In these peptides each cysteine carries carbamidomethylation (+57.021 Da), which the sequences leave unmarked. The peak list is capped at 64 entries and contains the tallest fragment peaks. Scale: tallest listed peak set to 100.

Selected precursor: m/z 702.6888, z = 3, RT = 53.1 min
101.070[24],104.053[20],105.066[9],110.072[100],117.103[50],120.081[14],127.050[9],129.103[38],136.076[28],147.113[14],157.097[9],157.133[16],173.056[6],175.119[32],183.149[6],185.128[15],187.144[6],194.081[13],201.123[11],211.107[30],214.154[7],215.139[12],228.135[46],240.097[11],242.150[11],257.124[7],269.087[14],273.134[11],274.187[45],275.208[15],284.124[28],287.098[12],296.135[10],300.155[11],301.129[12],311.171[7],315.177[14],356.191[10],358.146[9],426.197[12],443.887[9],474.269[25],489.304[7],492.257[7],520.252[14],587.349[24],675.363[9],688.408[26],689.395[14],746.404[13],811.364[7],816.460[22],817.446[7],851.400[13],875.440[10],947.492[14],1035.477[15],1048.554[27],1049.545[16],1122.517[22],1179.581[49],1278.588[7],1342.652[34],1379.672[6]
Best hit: VQQLSAHYMTMQTLAEVR
ID confidence: confident, 99%
Other contenders: n/a
Elemental formula: C90H148N26O28S2
Theoretical neutral mass: 2105.0398 Da
Precursor mass error: +2.3 ppm
Share of listed intensity explained: 61%
Bond coverage: 12 of 17
Explained peaks: 175.12: y1+, 274.19: y2+, 474.27: y4+, 587.35: y5+, 688.41: y6+, 816.46: y7+, 947.49: y8+, 1048.55: y9+, 1179.58: y10+, 1342.65: y11+, 228.14: b2+, 356.19: b3+, 211.11: b2-NH3+, 746.40: b7-H2O+, 157.13: int(LA-CO), 185.13: int(LA), 187.14: int(TL-CO), 201.12: int(LS), 214.15: int(QL-CO), 215.14: int(TL), 242.15: int(QL), 257.12: int(QQ), 273.13: int(HY-CO), 296.14: int(SAH), 300.16: int(AEV), 301.13: int(HY), 101.07: Imm-Q, 104.05: Imm-M, 110.07: Imm-H, 136.08: Imm-Y

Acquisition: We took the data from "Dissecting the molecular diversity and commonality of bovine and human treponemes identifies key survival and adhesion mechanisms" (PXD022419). The sample: material: cell pellet. The peptides come from proteins digested with trypsin. Instrument | Q Exactive.